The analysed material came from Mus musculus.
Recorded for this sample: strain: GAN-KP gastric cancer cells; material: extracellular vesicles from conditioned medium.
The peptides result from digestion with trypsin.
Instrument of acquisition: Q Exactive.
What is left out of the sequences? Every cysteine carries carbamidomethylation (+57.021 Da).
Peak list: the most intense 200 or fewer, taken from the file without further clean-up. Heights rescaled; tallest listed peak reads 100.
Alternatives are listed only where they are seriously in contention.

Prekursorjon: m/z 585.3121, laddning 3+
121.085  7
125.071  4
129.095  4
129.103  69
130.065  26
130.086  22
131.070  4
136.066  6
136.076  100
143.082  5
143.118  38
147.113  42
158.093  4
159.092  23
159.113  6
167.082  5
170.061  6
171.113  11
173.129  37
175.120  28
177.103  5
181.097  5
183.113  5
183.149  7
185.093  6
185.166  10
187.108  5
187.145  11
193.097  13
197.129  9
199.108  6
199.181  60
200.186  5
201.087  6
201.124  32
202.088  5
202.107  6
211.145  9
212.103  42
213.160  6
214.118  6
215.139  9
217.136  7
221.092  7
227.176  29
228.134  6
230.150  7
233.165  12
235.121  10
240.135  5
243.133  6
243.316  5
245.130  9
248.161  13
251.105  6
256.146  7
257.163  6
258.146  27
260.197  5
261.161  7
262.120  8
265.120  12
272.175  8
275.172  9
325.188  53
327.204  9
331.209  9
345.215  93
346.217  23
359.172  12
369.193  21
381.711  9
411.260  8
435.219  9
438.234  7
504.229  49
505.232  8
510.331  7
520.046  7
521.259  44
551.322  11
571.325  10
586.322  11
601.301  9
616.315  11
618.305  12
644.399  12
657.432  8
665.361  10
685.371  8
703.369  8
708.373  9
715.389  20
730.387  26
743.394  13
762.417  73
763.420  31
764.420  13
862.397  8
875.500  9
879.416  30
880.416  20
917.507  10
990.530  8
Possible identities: {"KFMNPFNLPNLYQK": 0.99}
PTMs: none; Chemical formula: C83H124N20O20S; Calculated mass: 1752.9021 Da; Intensity explained: 41%; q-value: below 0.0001; Taxon: Mus musculus; Precursor neutral mass: 1752.914 Da; Order taken from the database: K1-N4, F6-N7
Labelled peaks:
* 129.10 = y1-H2O
* 130.09 = y1-NH3
* 136.08 = imm Y
* 147.11 = y1
* 257.16 = y2-H2O
* 258.15 = y2-NH3
* 275.17 = y2
* 325.19 = internal-NLP
* 359.17 = internal-NPF
* 381.71 = y6(2+)
* 438.23 = y3
* 504.23 = b4-NH3
* 505.23 = b4-NH3 M+1
* 521.26 = b4
* 551.32 = y4
* 616.32 = internal-PNLYQ
* 618.31 = b5
* 665.36 = y5
* 762.42 = y6
* 763.42 = y6 M+1
* 764.42 = y6 M+2
* 862.40 = b7-NH3
* 875.50 = y7
* 879.42 = b7
* 880.42 = b7 M+1